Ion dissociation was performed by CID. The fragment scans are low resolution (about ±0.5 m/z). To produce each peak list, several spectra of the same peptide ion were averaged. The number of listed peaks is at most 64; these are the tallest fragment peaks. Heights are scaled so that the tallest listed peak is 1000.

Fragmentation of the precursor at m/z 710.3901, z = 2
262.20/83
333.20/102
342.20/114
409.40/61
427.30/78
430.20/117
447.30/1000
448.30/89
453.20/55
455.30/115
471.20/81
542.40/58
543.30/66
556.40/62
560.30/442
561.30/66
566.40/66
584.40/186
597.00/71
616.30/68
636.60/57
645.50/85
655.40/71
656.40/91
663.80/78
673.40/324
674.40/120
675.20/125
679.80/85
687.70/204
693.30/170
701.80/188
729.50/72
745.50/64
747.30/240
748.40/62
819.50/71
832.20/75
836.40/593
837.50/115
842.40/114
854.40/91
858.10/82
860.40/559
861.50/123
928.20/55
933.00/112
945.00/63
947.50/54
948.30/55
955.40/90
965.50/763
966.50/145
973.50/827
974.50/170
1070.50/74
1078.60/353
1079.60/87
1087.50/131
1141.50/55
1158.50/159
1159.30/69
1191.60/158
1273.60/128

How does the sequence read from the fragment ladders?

The precursor, m/z 710.3901 with charge state 2+, has neutral mass 1418.766 Da.

In the y series, reading runs from the C-terminus and begins at water plus a proton (19.018):
y2 262.20: +243.18 = a gap, perhaps D + K/Q, or E + N, or G + W, or R + S
y3 333.20: +71.00 = A
y4 447.30: +114.10 = N
y5 560.30: +113.00 = L/I
y6 673.40: +113.10 = L/I
y7 836.40: +163.00 = Y
y8 965.50: +129.10 = E
y9 1078.60: +113.10 = L/I
y10 1191.60: +113.00 = L/I
What remains between the final y ion and the whole peptide (MH+)? 228.17 = a gap, perhaps D + L/I, or E + V, or M + P, or N + N

Starting from a proton (1.007), the b series reads from the N-terminus:
b? 342.20: +341.19 = a gap of unknown composition
b? 455.30: +113.10 = L/I
b? 584.40: +129.10 = E
b? 747.30: +162.90 = Y
b? 860.40: +113.10 = L/I
b? 973.50: +113.10 = L/I
b? 1087.50: +114.00 = N
b? 1158.50: +71.00 = A
b? 1273.60: +115.10 = D
From the final b ion to the whole peptide (MH+ minus water): 128.16 = K/Q

Result: <gap 228.17>LLEYLLNAD(K/Q), incomplete where a mass is shown. L stands for leucine or isoleucine, which have the same mass.

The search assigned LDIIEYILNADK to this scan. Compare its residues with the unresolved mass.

Gap 228.17 -> LD (228.111)
The peptide's calculated mass is 1418.766 Da.

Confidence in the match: confident, 99%
Marked peaks:
262.20 → y2
333.20 → y3
447.30 → y4
560.30 → y5
673.40 → y6
836.40 → y7
965.50 → y8
1078.60 → y9
1191.60 → y10
342.20 → b3
455.30 → b4
584.40 → b5
747.30 → b6
860.40 → b7
973.50 → b8
1087.50 → b9
1158.50 → b10
1273.60 → b11
430.20 → y4-NH3
543.30 → y5-NH3
655.40 → y6-H2O
656.40 → y6-NH3
819.50 → y7-NH3
947.50 → y8-H2O
948.30 → y8-NH3
566.40 → b5-H2O
729.50 → b6-H2O
842.40 → b7-H2O
955.40 → b8-H2O
1070.50 → b9-NH3
1141.50 → b10-NH3
427.30 → a4
556.40 → a5
448.30 → y4 13C
561.30 → y5 13C
674.40 → y6 13C
748.40 → b6 13C
837.50 → y7 13C
861.50 → b7 13C
966.50 → y8 13C
974.50 → b8 13C
1079.60 → y9 13C
1159.30 → b10 13C